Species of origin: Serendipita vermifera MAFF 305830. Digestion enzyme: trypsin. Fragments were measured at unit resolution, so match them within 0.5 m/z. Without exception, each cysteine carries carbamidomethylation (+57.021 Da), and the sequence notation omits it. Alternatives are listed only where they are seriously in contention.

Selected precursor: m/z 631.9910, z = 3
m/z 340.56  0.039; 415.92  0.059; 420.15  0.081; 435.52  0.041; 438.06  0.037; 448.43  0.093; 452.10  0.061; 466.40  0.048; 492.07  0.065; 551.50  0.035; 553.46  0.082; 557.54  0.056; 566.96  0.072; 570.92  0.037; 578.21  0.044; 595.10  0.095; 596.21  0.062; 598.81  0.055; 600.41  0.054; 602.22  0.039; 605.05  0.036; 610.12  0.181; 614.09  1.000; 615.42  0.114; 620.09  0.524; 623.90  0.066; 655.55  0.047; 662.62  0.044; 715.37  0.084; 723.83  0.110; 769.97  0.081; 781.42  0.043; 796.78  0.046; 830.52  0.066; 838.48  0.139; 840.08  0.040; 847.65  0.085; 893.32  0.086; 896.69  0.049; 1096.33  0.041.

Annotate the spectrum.
340.56 [y6++], 420.15 [y8++], 781.42 [y7+], 796.78 [y14++], 838.48 [y8+ or y15-H2O++], 847.65 [y15++], 893.32 [b8+]

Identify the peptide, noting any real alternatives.
LSTTDYVLYGTITATM[Oxidation]K
Posterior probability: 0.99

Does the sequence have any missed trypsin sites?
Count: 0.

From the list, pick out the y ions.
y6, y7, y8, y14 and y15.